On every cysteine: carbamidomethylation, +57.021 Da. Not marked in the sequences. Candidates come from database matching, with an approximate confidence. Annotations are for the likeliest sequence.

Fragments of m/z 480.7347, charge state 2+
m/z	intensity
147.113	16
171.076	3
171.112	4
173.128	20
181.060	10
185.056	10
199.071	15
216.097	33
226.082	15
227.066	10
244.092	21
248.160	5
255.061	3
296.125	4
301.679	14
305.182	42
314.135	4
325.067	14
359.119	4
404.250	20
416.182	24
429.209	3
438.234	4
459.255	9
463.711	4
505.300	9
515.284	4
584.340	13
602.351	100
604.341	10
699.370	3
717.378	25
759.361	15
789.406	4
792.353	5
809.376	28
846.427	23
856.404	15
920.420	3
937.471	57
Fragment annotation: y1 (147.113) | y2 (248.160) | y3 (305.182) | y4 (404.250) | y5 (505.300) | y6 (602.351) | y6++ (301.679) | y7 (717.378) | y8 (846.427) | b2 (244.092) | b3 (359.119) | y6-H2O (584.340) | y7-H2O (699.370) | b2-H2O (226.082) | b2-NH3 (227.066) | a2 (216.097) | internal DPT-H2O (296.125) | internal DPT (314.135)
Ranked matches:
* NEDPTVGTK: high, 99%
Modifications: none
Intensity explained: 58%
Bonds covered: 8 of 8
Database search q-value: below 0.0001
From protein: Major outer membrane protein (Bd0427, Q6MQN4)
Organism: Bdellovibrio bacteriovorus
Observed mass: 959.455 Da
Order taken from the database: none

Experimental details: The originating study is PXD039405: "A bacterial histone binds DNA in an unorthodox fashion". Experimental condition: organism: Bdellovibrio bacteriovorus; material: cells; extract: whole cell extract; method: Q Exactive, HCD, 120 min gradient. The proteins had been digested by trypsin. Fragmentation method: HCD.